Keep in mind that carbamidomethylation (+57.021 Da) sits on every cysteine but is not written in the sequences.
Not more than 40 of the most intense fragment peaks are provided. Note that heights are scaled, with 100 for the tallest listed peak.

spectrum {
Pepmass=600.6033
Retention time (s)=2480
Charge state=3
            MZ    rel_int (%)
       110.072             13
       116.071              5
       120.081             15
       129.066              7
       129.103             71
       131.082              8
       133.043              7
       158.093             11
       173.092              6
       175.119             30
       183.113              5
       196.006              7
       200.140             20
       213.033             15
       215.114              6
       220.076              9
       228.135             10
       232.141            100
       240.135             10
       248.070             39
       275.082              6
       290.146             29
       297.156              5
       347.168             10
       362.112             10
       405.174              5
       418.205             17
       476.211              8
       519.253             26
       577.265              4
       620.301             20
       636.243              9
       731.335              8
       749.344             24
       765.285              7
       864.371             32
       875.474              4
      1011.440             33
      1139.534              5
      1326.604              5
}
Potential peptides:
1) SCNLGEKFDETTADGR, 99%
Modified residues: only the fixed ones
Molecular formula: C72H114N22O30S
Calculated monoisotopic mass: 1798.7792 Da
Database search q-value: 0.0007
From protein: Fatty acid-binding protein 5 (Fabp5, Q05816)
Protein positions: 66-81
Species: Mus musculus
Measured neutral mass: 1798.788 Da
Peptide ends: one end was not made by the enzyme
Ions assigned:
  120.08 imm(F)
  133.04 imm(C(cam))
  158.09 y1-NH3+
  173.09 int TA
  175.12 y1+
  200.14 int NL-CO
  215.11 y2-NH3+
  220.08 a2+
  228.14 int NL
  232.14 y2+
  248.07 b2+
  275.08 int CN
  347.17 y3+
  362.11 b3+
  418.21 y4+
  519.25 y5+
  620.30 y6+
  731.34 y7-H2O+
  749.34 y7+
  864.37 y8+
  1011.44 y9+
  1139.53 y10+

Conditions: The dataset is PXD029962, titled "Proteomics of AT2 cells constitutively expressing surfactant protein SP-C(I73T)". The sample was sourced from Mus musculus. Cleavage enzyme: trypsin. Setup: Q Exactive HF, HCD.